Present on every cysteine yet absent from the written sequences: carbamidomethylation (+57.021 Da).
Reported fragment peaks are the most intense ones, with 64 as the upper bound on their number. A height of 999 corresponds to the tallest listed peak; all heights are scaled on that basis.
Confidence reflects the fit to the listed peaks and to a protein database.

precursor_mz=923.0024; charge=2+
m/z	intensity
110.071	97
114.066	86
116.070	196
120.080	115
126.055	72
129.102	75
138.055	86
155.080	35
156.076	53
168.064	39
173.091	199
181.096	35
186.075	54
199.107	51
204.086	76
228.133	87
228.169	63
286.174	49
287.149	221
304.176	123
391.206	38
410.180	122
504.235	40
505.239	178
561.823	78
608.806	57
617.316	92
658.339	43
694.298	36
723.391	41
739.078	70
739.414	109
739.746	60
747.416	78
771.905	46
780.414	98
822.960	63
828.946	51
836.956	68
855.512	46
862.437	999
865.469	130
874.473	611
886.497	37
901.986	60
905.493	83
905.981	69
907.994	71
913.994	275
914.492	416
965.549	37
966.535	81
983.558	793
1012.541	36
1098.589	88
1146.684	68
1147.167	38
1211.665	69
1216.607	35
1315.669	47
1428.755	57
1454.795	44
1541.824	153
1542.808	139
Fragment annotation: y1 = 116.070; imm(F) = 120.080; y2-H2O = 155.080; y2 = 173.091; internal-LN = 228.133; y3 = 286.174; b2-NH3 = 287.149; b2 = 304.176; b3 = 391.206; b11-NH3++ = 608.806; b11++ = 617.316; b12-NH3++ = 658.339; b13++ = 723.391; b7 = 747.416; b14-NH3++ = 771.905; b14++ = 780.414; b15++ = 836.956; y8 = 855.512; b8 = 862.437; b16++ = 865.469; precursor-H2O++ = 913.994; precursor-NH3++ = 914.492; y9-H2O = 965.549; y9-NH3 = 966.535; y9 = 983.558; y10 = 1098.589; y11 = 1211.665; b11-NH3 = 1216.607; b12-NH3 = 1315.669; b13-NH3 = 1428.755; y14 = 1454.795; y15 = 1541.824; b14-NH3 = 1542.808
Top hit: FRSGSVIDQSRVLNLGP (prob. 99%)
Mods: none
Elemental formula: C80H133N25O25
Monoisotopic mass: 1843.9904 Da
Bonds covered: 11 of 16
Organism: Homo sapiens
Measured neutral mass: 1843.990 Da

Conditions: This sample is of Homo sapiens origin. Conditions of this sample: material: urine; clinical group: healthy; extract: endogenous peptide fraction (ultrafiltrate); fraction: fraction 7-9; method: LC-MS/MS, Q Exactive. Tandem mass spectra were obtained by HCD.